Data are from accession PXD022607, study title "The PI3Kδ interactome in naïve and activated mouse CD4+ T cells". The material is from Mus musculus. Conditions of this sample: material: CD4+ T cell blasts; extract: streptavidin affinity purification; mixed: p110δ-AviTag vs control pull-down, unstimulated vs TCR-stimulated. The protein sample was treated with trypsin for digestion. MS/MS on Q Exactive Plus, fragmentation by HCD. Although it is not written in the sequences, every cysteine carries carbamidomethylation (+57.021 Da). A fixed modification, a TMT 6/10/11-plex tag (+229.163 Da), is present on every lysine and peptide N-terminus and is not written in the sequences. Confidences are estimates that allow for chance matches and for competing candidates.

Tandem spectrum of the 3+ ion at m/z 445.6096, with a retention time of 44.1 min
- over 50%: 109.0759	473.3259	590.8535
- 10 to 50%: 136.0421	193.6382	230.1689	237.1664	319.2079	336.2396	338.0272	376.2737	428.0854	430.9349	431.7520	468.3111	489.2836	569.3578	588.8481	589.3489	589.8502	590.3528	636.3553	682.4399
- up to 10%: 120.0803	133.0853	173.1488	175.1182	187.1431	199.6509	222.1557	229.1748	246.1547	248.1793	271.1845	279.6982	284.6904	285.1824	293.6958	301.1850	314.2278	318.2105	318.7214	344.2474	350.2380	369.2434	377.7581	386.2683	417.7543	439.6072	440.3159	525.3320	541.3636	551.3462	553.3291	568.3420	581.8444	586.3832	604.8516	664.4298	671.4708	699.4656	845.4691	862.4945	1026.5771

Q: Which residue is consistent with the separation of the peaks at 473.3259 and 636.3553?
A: The gap amounts to 163.0294; the matching residue is methionine (M) with dioxidation at residue mass 163.0303.

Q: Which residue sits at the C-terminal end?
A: K = lysine.

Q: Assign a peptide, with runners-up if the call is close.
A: RVTIM[+31.9898]PK, probable

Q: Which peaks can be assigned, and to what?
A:
b1 2+: 193.6382
cleaved tag: 230.1689
y2 2+: 237.1664
b3-H2O 2+: 284.6904
b3-NH3 2+: 285.1824
b3 2+: 293.6958
b4 2+: 350.2380
y1: 376.2737
b1: 386.2683
b5 2+: 431.7520
precursor-H2O 3+: 439.6072
b2-NH3: 468.3111
y2: 473.3259
b3-NH3: 569.3578
b3: 586.3832
y3: 636.3553
a4: 671.4708
b4-NH3: 682.4399
b4: 699.4656
b5-NH3: 845.4691
b5: 862.4945

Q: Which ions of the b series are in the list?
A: b1, b3, b4 and b5.

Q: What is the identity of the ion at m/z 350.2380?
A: The peak at m/z 350.2380 is the ion b4 2+, which here means the first 4 residues (RVTI), charge 2+.

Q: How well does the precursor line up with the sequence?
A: Calculated m/z: 445.6125; error: -6.6 ppm.